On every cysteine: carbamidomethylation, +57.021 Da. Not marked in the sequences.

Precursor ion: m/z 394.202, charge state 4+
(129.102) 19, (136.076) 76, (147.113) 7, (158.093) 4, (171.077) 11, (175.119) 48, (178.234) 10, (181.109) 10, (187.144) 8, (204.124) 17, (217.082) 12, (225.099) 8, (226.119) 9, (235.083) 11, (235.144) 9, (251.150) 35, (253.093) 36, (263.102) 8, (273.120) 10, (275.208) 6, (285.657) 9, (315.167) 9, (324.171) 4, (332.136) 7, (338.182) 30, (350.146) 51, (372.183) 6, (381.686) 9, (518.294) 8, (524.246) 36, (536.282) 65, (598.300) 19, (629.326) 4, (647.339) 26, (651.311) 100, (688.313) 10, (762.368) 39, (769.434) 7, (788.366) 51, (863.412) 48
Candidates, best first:
1. LHSPYLTDEENKK - 0.99
Modified residues: none
Elemental formula: C69H108N18O24
Calculated monoisotopic mass: 1572.7784 Da
Explained intensity: 38%
Bond coverage: 9 of 12
Species: Trichoplusia ni
Assigned peaks: 136.076 immonium Y, 863.412 y7, 762.368 y6, 251.150 b2, 338.182 b3, 647.339 y5, 129.102 y1-18, 598.300 b5, 381.686 y6(2+), 315.167 y5-18(2+), 518.294 y4, 147.113 y1, 275.208 y2, 324.171 y5(2+), 629.326 y5-18

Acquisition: Species in the dataset: Spodoptera frugiperda and Trichoplusia ni. Recorded for this sample: strain: High Five; material: cells; extract: tryptic peptides, high pH reversed-phase prefractionated; method: MaxQuant Andromeda peak list, HCD FTMS. The proteins were cleaved with trypsin. The peak lists were processed by MaxQuant, which moves fragments of known charge to their 1+ m/z.